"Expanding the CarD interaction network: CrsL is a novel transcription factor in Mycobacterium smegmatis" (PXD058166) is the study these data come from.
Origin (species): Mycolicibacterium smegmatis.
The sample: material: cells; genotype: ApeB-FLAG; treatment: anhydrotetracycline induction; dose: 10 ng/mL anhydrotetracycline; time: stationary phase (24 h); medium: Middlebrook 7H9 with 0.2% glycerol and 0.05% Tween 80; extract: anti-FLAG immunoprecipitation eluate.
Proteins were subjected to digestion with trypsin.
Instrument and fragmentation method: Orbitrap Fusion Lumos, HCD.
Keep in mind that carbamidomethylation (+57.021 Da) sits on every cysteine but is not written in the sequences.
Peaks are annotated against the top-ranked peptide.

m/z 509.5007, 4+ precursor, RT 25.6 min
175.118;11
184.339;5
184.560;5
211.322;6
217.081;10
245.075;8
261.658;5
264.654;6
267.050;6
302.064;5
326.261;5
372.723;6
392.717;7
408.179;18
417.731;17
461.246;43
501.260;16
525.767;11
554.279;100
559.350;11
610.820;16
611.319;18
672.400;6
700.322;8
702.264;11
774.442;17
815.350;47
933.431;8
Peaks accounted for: 175.118: y1 +R, 417.731: y7 2+, 461.246: y8 2+ +S, 525.767: y9 2+ +E, 554.279: y10 2+ +G, 610.820: y11 2+ +I, 700.322: b6, 815.350: b7 +D, 408.179: b7 2+, 217.081: int ES, 245.075: int DE, 611.319: y11 2+ iso1
Peptide call: LGRDEEDIGESPTSAFRR (90%)
Formula: C84H135N27O32; Mass error: -1.4 ppm; Explained intensity: 71%; Cleavages seen: 7 of 17; From protein: Na+/H+ antiporter (MSMEG_0764, A0QQI2); Location: 466-483; Precursor neutral mass: 2033.974 Da; Order not shown by the fragments: L1-E6, P12-R17